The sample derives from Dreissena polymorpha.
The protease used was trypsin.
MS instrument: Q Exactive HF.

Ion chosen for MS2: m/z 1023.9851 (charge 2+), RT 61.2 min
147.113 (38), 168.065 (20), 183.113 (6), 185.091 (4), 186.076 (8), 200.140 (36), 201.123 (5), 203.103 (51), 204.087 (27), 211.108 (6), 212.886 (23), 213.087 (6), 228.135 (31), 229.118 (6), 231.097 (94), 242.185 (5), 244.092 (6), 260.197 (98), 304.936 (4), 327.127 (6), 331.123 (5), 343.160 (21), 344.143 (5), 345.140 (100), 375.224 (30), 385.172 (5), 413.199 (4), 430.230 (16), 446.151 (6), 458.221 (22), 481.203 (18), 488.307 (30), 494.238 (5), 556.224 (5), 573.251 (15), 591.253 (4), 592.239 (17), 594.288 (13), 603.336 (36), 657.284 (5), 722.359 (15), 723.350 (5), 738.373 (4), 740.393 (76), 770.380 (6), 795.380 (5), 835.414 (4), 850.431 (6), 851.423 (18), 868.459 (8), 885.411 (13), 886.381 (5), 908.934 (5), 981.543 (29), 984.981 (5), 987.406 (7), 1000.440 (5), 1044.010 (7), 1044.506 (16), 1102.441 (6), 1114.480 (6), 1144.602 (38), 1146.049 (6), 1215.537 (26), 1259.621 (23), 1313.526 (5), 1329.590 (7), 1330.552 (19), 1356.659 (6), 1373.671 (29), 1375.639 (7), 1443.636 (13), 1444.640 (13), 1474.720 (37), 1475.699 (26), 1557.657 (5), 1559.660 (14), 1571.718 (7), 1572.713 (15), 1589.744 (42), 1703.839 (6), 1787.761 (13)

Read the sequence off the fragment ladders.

Charge 2+ and m/z 1023.9851 put the neutral mass of the precursor at 2045.956 Da.

y ladder from the C-terminus, baseline water + proton = 19.018:
y1 147.113: +128.095 = K
y2 260.197: +113.084 = L/I
y3 375.224: +115.027 = D
y4 488.307: +113.083 = L/I
y5 603.336: +115.029 = D
y6 740.393: +137.057 = H
y7 868.459: +128.066 = Q
y8 981.543: +113.084 = L/I
y9 1144.602: +163.059 = Y
y10 1259.621: +115.019 = D
y11 1373.671: +114.050 = N
y12 1474.720: +101.049 = T
y13 1589.744: +115.024 = D
Final y -> MH+: 457.22 = an unread stretch

b series, read from the N-terminus, starting from a proton (1.007):
b2 231.097: +230.090 = a gap that may be E + T, or M + V (this step gives no order)
b3 345.140: +114.043 = N
b4 458.221: +113.081 = L/I
b5 573.251: +115.030 = D
b(n) 1444.640: +871.389 = an unread stretch
b(n) 1559.660: +115.020 = D
b(n) 1787.761: +228.101 = a gap that may be D + L/I, or E + V, or M + P, or N + N (this step gives no order)
Step from the last b ion to MH+ less water: 241.19 = a gap that may be K + L/I (this step gives no order)

Combined: {230.090}NLDTNDYLQHDLDLK. These steps give only the mass of each gap. Any L could be I.

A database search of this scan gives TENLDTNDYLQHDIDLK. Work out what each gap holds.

230.090 = TE (calculated 230.090)
Calculated mass 2045.954 Da; observed 2045.956 Da.

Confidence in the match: almost certain
Fragment assignments: 147.113 y1 +K, 260.197 y2 +L, 375.224 y3 +D, 488.307 y4 +I, 603.336 y5 +D, 740.393 y6 +H, 868.459 y7 +Q, 981.543 y8 +L, 1144.602 y9 +Y, 1259.621 y10 +D, 1373.671 y11 +N, 1474.720 y12 +T, 1589.744 y13 +D, 795.380 y13++, 908.934 y15++ +NL, 231.097 b2 +TE, 345.140 b3 +N, 458.221 b4 +L, 573.251 b5 +D, 1444.640 b12, 1559.660 b13 +D, 1787.761 b15 +ID, 242.185 y2-H2O, 850.431 y7-H2O, 851.423 y7-NH3, 1571.718 y13-H2O, 1572.713 y13-NH3, 213.087 b2-H2O, 327.127 b3-H2O, 556.224 b5-NH3, 203.103 a2, 430.230 a4, 200.140 int(NL-CO), 201.123 int(LD-CO), 228.135 int(NL), 229.118 int(LD), 244.092 int(EN), 331.123 int(DTN), 343.160 int(NLD), 344.143 int(DID), 446.151 int(DTND), 481.203 int(HDID), 494.238 int(LQHD)